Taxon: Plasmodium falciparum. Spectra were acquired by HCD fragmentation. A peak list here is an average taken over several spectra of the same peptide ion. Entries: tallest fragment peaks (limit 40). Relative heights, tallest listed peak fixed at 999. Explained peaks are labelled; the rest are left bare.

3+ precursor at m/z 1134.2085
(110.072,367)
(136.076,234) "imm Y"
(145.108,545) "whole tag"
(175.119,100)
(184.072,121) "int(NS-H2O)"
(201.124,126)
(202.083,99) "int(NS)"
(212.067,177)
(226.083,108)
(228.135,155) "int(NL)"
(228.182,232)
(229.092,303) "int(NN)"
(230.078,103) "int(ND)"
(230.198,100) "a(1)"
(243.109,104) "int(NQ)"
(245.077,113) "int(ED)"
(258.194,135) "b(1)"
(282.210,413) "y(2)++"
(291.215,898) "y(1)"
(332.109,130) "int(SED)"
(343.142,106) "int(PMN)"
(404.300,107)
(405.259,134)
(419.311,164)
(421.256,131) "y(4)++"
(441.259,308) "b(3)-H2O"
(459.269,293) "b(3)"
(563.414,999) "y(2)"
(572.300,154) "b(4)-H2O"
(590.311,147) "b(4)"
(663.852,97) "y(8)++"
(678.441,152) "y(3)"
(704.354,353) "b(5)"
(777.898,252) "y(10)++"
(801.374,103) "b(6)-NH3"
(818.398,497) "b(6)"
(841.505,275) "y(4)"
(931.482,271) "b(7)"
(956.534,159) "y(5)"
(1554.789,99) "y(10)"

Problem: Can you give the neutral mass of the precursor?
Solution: From (m/z − 1.00728) × 3 we get 3399.604 Da.

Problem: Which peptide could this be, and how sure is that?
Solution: (itraq4)-INSMNNLQSEDLNNDPMNQQDYDK(itraq4)K(itraq4)
Assignment confidence: 0.99
Also possible: n/a

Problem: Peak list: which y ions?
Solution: y1, y2, y3, y4, y5, y8 and y10.

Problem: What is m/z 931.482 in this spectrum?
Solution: The m/z 931.482 peak is b(7), meaning the first 7 residues (INSMNNL), charge 1+.

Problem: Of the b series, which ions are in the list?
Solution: b1, b3, b4, b5, b6 and b7.